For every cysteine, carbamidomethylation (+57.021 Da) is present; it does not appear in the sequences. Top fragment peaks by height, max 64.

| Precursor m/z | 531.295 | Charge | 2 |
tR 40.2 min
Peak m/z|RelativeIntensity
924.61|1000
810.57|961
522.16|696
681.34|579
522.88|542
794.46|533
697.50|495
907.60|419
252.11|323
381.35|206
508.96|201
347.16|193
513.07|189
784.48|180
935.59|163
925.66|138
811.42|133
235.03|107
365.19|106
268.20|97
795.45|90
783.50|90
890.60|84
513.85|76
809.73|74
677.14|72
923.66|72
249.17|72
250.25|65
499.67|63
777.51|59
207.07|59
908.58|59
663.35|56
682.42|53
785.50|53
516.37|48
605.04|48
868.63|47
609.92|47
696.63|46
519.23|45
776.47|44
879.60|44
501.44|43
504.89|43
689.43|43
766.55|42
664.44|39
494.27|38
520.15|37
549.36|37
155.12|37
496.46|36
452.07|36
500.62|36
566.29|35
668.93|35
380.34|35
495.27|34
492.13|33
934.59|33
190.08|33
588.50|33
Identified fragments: 155.12 [y1], 268.20 [y2], 381.35 [y3], 496.46 [y4], 697.50 [y6], 810.57 [y7], 924.61 [y8], 252.11 [b2], 365.19 [b3], 566.29 [b5], 681.34 [b6], 794.46 [b7], 907.60 [b8], 235.03 [b2-NH3], 347.16 [b3-H2O], 549.36 [b5-NH3], 663.35 [b6-H2O], 776.47 [b7-H2O], 777.51 [b7-NH3], 890.60 [b8-NH3], 522.16 [precursor-H2O++], 682.42 [b6 iso1], 795.45 [b7 iso1], 811.42 [y7 iso1], 908.58 [b8 iso1], 925.66 [y8 iso1]
Likeliest peptide: HNISNDIIK(+8) 0.99
Modified residues: a heavy SILAC label on K9
Chemical formula: C39[13C]6H76N12[15N]2O15
Explained intensity: 70%
Source protein: ABC transporter, substrate-binding protein (NWMN_0173, A0A0H3KDN6)
Position in protein: 438-446
Species: Staphylococcus aureus
Neutral mass: 1060.575 Da
Order not fixed by the main ion series: S4-N5

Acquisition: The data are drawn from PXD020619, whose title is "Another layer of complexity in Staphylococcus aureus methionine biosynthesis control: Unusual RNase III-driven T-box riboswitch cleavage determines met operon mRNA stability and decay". The biological material was derived from Staphylococcus aureus subsp. aureus str. Newman. Enzyme: trypsin. Note that fragmentation was by CID. Fragment tolerance: 0.5 m/z.